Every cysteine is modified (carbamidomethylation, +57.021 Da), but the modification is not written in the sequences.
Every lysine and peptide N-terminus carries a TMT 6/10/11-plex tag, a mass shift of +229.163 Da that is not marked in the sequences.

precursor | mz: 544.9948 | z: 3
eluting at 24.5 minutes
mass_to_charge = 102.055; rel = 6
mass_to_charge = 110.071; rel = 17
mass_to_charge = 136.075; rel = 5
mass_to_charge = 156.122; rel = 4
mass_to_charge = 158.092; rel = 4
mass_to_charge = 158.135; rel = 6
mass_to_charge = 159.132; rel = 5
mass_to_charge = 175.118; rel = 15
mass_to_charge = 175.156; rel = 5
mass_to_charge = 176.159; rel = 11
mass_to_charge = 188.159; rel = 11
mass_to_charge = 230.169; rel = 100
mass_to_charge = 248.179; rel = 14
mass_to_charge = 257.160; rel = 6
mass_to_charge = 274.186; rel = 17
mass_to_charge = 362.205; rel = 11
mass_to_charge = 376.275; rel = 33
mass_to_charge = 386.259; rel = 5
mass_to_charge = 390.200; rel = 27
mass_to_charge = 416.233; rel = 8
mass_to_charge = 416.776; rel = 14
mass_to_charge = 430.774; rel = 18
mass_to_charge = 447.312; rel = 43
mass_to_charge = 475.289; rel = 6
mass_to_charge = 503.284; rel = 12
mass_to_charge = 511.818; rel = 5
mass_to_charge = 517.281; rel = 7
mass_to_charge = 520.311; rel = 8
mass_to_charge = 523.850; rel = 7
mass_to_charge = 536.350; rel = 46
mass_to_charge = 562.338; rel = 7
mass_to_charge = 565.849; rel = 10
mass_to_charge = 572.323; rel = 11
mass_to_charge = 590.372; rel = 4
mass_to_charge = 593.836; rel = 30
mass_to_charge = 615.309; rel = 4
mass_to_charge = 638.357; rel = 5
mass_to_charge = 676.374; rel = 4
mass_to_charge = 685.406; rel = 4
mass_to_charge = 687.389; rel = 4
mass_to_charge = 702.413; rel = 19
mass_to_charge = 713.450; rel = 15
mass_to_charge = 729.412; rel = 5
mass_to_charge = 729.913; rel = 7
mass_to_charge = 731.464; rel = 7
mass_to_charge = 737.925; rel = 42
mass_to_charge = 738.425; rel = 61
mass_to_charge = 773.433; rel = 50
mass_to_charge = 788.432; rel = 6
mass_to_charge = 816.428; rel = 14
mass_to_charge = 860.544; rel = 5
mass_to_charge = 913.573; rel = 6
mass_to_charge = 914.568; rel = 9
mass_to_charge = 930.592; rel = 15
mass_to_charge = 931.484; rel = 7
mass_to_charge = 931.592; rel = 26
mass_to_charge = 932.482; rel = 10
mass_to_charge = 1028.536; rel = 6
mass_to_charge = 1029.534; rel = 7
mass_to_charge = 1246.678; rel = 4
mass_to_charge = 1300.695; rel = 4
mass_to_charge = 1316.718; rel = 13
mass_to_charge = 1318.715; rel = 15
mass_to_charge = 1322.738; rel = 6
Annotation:
m/z 376.275: y1
m/z 447.312: y2
m/z 562.338: y3
m/z 773.433: y5
m/z 565.849: y6(2+)
m/z 390.200: b1
m/z 503.284: b2
m/z 860.544: b3
m/z 430.774: b3(2+)
m/z 593.836: b6(2+)
m/z 362.205: a1
m/z 475.289: a2
m/z 230.169: cleaved tag
Putative peptide: CIKPNDAK - confident, 99%
PTMs: only the fixed ones; Elemental formula: C63[13C]12H128N15[15N]3O19S; Theoretical neutral mass: 1631.9637 Da; Cleavages seen: 6 of 7; Protein's organism: Homo sapiens; Observed mass: 1631.963 Da

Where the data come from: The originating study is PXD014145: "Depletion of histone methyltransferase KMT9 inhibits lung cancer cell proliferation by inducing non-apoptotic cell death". Sampled organism(s): Homo sapiens. The sample: strain: A549; material: cells; time: 3 days after transfection; medium: DMEM with 10% fetal calf serum; mixed conditions: siControl and siKMT9alpha knock-down, 4 replicates each. Protein digestion was performed with trypsin. Setup: Q Exactive, HCD.